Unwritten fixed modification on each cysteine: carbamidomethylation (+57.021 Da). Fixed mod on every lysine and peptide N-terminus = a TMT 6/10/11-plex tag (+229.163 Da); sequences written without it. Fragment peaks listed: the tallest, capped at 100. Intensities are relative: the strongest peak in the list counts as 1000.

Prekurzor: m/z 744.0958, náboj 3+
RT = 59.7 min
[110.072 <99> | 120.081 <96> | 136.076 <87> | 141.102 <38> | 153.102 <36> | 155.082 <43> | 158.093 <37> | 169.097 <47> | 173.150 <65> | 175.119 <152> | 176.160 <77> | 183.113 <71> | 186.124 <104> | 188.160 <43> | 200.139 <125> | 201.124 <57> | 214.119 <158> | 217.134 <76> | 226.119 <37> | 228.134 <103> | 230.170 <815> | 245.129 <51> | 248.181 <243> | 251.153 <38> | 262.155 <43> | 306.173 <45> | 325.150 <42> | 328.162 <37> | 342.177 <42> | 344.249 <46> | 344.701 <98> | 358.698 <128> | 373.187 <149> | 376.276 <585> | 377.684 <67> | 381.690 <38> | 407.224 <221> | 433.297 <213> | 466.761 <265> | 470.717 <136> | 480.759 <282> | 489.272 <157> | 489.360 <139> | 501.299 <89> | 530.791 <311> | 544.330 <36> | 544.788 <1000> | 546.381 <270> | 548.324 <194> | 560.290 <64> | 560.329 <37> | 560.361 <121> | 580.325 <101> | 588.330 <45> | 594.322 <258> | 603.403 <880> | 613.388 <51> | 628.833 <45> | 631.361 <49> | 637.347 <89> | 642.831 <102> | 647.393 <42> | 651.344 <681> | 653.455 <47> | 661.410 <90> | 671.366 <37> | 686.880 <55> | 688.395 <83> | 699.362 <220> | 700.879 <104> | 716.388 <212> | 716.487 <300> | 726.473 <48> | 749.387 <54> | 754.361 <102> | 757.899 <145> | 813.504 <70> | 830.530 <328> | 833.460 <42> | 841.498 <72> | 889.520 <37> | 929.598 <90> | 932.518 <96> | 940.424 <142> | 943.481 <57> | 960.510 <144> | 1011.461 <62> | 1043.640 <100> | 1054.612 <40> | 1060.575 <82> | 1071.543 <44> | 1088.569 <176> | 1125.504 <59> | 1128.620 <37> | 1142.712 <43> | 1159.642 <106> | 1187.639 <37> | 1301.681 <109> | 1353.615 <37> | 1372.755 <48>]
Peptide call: RDSQPFQVNVNLGGLK (near certain)
Molecular formula: C93[13C]8H166N26[15N]2O28
Calculated mass: 2229.2635 Da
Error: +0.9 ppm
Share of listed intensity explained: 69%
Backbone bonds with an ion: 14 of 15
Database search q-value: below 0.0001
Precursor neutral mass: 2229.266 Da
Ions assigned: 120.081 is immonium F | 186.124 is VN-CO internal | 200.139 is QV-CO internal | 214.119 is VN internal | 217.134 is PF-CO internal | 226.119 is QP internal | 228.134 is QV internal | 230.170 is cleaved tag | 245.129 is PF internal | 251.153 is b2(2+) | 328.162 is NVN internal | 342.177 is QVN internal | 358.698 is b4(2+) | 373.187 is QPF internal | 376.276 is y1 | 407.224 is b5(2+) | 480.759 is b6(2+) | 489.360 is y2 | 501.299 is b2 | 544.788 is b7(2+) | 546.381 is y3 | 548.324 is y13(3+) | 588.330 is b3 | 594.322 is b8(2+) | 603.403 is y4 | 642.831 is b9-NH3(2+) | 651.344 is b9(2+) | 688.395 is a4 | 699.362 is b4-NH3 | 700.879 is b10(2+) | 716.388 is b4 | 716.487 is y5 | 749.387 is b11-NH3(2+) | 757.899 is b11(2+) | 813.504 is y6-NH3 | 830.530 is y6 | 929.598 is y7 | 932.518 is a6 | 943.481 is b6-NH3 | 960.510 is b6 | 1043.640 is y8 | 1060.575 is a7 | 1071.543 is b7-NH3 | 1088.569 is b7 | 1142.712 is y9 | 1159.642 is a8 | 1187.639 is b8 | 1301.681 is b9

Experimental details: Taxonomy: Synechococcus elongatus PCC 7942 = FACHB-805. The enzyme used for digestion was trypsin. Instrument | Q Exactive HF.